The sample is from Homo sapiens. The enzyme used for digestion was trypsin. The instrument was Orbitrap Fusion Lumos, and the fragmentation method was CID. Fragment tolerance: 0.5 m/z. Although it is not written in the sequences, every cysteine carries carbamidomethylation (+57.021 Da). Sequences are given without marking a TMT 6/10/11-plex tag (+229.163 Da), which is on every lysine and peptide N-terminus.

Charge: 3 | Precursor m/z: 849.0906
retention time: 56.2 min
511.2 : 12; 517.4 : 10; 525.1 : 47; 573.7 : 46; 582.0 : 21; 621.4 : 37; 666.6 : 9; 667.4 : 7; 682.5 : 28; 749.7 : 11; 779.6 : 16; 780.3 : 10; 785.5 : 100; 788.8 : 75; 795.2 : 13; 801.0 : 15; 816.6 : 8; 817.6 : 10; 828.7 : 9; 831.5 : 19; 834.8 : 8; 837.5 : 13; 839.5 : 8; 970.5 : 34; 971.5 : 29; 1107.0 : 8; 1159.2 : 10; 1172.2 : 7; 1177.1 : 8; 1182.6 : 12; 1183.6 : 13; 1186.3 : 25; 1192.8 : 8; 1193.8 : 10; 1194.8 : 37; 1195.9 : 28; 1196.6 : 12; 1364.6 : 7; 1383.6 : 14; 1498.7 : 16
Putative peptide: ASESSKPW[+31.9898]PDATYGTGSASR
Estimated confidence: 40%
Other candidates: nothing close
Neutral mass: 2544.250 Da
Marked peaks: 970.5 y10 | 1182.6 y12 | 749.7 y14^2+ | 517.4 b3 | 525.1 b6^2+ | 573.7 b7^2+ | 682.5 b8^2+ | 788.8 b10^2+ | 1107.0 b17^2+ | 1186.3 b19^2+ | 780.3 y8-H2O | 1383.6 y13-NH3 | 779.6 b10-H2O^2+ | 1177.1 b19-H2O^2+